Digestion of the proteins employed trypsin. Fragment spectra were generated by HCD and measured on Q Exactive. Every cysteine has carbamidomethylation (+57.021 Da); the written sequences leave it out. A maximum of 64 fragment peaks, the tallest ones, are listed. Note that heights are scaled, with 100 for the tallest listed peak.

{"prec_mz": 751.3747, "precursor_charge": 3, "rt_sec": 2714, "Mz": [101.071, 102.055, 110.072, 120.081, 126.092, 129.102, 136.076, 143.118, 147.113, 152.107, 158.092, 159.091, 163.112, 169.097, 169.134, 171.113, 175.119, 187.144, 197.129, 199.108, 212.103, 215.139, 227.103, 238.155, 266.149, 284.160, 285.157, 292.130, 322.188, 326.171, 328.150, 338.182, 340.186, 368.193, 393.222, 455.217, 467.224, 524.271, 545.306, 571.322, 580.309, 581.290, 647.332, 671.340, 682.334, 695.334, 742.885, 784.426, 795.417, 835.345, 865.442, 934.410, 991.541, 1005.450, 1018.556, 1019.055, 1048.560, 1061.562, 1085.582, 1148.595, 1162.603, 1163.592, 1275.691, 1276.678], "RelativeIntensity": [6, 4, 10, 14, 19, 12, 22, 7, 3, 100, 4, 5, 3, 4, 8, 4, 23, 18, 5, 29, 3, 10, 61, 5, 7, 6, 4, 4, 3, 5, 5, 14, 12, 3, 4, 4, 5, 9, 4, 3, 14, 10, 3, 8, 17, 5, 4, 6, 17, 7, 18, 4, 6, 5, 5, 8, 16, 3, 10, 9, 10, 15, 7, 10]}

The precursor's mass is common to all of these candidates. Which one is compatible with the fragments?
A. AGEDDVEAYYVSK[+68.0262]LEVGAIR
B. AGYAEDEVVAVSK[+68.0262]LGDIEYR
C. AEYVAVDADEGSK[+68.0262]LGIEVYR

B, sequence AGYAEDEVVAVSK[+68.0262]LGDIEYR.

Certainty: very strong, 99%
Identified fragments:
y1: 175.119
y2: 338.182
y3: 467.224
y4: 580.309
y5: 695.334
y7: 865.442
y8: 1061.562
y9: 1148.595
b3: 292.130
b8: 835.345
b9: 934.410
b10: 1005.450
y1-NH3: 158.092
a2: 101.071
imm(E): 102.055
imm(Y): 136.076